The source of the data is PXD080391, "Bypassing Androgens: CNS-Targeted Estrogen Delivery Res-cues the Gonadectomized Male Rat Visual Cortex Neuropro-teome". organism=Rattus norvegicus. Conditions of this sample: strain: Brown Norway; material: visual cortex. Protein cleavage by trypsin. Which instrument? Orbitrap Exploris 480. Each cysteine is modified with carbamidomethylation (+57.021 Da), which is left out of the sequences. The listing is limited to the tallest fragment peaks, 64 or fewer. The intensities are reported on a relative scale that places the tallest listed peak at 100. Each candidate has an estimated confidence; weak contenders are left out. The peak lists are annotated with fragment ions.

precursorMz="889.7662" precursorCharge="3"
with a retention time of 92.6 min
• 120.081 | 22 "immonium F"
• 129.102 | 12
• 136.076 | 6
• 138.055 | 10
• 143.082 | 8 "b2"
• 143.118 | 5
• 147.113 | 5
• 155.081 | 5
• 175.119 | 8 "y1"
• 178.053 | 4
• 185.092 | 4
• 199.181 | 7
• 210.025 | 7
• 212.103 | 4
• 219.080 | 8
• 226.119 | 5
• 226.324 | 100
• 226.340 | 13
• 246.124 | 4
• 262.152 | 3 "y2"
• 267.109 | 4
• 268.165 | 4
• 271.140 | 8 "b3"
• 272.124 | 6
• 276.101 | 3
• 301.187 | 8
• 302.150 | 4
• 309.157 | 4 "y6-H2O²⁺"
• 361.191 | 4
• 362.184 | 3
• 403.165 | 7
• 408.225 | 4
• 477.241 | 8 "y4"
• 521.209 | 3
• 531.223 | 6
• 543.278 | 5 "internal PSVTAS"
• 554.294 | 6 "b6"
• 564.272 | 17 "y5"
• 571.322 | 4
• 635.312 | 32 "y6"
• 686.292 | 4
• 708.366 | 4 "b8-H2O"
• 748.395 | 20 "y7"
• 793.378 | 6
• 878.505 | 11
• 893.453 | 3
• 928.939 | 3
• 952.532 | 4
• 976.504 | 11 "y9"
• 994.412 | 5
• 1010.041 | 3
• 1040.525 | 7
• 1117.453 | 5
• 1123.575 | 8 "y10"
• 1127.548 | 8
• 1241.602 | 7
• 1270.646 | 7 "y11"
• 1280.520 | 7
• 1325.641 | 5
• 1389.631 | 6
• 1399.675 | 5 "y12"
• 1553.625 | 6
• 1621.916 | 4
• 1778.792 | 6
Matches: {"AAQPSVTASPQTEEFFDLIASSQSR": "high, 99%"}
PTMs: none
Monoisotopic mass: 2666.2824 Da
Bond coverage: 13 of 24
Species: Rattus norvegicus